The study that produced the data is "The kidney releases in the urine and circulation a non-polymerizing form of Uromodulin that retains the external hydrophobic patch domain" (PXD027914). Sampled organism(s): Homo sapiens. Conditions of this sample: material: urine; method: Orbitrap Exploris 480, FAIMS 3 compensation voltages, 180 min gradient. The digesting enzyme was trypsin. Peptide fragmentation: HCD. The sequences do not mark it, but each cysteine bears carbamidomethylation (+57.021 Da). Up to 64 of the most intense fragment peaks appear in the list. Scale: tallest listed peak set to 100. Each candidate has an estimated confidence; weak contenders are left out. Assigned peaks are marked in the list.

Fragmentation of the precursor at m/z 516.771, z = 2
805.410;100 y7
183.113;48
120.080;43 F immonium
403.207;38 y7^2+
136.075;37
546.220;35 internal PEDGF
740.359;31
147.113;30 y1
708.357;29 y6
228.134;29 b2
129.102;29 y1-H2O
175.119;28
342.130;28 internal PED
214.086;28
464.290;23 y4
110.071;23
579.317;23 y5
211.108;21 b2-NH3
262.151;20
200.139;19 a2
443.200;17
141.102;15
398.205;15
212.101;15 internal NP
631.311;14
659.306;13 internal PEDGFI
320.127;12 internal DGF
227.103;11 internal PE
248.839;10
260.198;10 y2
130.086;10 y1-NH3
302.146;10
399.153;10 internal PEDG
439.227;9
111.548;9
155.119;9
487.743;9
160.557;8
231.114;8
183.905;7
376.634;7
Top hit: INPEDGFIK [99%]
Theoretical neutral mass: 1031.5288 Da
Intensity explained: 59%
Backbone bonds with an ion: 6 of 8
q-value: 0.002
Precursor neutral mass: 1031.527 Da
Order not fixed by the main ion series: I1-N2, G6-F7